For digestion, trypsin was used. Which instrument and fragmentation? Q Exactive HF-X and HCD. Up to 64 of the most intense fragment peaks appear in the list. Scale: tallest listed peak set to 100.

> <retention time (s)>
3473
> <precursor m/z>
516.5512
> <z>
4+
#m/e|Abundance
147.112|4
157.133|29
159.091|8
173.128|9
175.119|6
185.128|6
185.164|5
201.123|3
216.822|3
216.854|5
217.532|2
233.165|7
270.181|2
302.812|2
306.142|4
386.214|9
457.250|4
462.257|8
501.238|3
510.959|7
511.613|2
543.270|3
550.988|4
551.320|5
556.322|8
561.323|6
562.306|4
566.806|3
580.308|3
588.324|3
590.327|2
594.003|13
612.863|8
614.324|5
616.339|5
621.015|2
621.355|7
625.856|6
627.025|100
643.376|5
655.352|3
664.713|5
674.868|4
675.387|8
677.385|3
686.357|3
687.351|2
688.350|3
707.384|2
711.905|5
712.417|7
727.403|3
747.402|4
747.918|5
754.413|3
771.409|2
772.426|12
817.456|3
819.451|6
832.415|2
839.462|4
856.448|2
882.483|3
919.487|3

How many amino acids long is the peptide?
It has 19 residues.

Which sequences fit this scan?
AIVERAAQLAIRVTNPNAR (confident)

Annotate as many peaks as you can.
a(2)	157.133
int VT-CO	173.128
y(1)	175.119
b(2)	185.128
int VT	201.123
y(7)^2	386.214
y(4)	457.250
y(15)^3	550.988
b(5)-H2O	551.320
y(10)^2	556.322
y(16)^3	594.003
y(11)^2	612.863
y(17)^3	627.025
y(18)^3	664.713
y(13)^2	712.417
y(14)^2	747.918
y(7)	771.409
y(15)-NH3^2	817.456
b(8)	839.462

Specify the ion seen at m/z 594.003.
The ion at m/z 594.003 is y(16)^3, corresponding to the last 16 residues (ERAAQLAIRVTNPNAR), charge 3+.